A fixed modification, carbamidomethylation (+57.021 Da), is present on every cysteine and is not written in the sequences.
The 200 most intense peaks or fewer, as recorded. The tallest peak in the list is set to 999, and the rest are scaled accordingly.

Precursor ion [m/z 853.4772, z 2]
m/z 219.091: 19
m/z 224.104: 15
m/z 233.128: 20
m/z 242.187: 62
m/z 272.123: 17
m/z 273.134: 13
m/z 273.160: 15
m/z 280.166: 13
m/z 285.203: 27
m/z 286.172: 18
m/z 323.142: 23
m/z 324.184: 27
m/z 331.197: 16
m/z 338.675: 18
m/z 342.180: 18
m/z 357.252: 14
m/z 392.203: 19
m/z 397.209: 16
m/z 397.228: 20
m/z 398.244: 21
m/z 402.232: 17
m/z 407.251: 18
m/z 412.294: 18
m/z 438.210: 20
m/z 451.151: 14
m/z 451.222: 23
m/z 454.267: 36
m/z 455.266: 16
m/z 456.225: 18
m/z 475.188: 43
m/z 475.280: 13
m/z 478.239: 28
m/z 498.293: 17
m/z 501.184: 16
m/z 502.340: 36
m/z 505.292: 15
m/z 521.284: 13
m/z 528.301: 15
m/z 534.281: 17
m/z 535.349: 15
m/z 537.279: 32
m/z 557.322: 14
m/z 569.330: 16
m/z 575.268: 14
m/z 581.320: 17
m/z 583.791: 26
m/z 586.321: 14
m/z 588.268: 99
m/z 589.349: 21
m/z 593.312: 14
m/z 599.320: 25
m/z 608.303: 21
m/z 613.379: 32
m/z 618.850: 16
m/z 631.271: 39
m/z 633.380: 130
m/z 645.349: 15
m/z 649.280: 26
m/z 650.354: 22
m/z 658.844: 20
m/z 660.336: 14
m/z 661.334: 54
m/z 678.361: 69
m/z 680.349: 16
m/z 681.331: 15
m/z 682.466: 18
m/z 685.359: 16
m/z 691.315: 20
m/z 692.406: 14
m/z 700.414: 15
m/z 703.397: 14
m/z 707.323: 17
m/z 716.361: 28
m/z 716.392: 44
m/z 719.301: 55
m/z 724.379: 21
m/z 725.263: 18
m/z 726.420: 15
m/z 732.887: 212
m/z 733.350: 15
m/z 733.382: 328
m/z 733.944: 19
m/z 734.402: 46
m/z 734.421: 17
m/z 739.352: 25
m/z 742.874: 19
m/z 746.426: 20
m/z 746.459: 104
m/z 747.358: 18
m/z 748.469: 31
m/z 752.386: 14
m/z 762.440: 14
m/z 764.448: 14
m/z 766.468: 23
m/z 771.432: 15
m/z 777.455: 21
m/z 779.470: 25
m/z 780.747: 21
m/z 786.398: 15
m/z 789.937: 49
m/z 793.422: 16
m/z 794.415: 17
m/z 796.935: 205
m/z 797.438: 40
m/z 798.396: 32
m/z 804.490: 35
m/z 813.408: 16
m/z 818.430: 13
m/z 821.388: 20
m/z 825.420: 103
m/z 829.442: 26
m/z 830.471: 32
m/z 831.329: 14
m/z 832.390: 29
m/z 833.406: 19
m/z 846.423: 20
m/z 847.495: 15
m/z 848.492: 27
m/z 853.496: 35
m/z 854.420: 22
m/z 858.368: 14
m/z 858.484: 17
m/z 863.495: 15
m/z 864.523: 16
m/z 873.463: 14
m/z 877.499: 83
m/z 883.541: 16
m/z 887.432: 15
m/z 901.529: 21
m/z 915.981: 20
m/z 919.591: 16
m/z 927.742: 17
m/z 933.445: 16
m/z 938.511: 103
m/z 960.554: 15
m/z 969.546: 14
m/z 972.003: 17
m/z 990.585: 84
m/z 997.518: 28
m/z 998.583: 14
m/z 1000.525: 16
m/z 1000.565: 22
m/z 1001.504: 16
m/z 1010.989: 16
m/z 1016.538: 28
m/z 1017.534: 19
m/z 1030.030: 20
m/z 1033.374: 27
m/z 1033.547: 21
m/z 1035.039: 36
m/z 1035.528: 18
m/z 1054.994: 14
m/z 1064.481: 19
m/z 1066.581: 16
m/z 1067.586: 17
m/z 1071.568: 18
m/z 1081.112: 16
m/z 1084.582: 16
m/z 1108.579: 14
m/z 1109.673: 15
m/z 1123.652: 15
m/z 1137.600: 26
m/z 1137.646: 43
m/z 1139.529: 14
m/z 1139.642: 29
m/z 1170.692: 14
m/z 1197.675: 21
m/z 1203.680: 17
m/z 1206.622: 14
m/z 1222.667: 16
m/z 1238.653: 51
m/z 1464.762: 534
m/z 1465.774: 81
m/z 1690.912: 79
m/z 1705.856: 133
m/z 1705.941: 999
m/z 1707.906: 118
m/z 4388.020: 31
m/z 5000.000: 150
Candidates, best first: {"IKPDDFLMIMTLLR": "99%"}
Mods: none
Formula: C78H132N18O20S2
Monoisotopic mass: 1704.9307 Da
Precursor mass error: +5.4 ppm
Explained intensity: 46%
Backbone bonds with an ion: 9 of 13
Observed mass: 1704.940 Da
Fragment annotation: 242.187 [b2], 392.203 [int FLM], 454.267 [b4], 502.340 [y4], 537.279 [b9++], 569.330 [y9++], 588.268 [int PDDFL], 633.380 [y5], 716.361 [b6], 724.379 [y12-NH3++], 732.887 [y12++], 733.382 [y12++ M+1], 746.459 [y6], 796.935 [y13++], 797.438 [y13++ M+1], 829.442 [b7], 877.499 [y7], 990.585 [y8], 1137.646 [y9], 1464.762 [y12], 1465.774 [y12 M+1], 1705.941 [prec]

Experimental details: Biological source: Adineta vaga. The sample: material: whole animal soluble protein extract. Peptides were produced with trypsin as the protease. The peptides were measured on timsTOF Pro.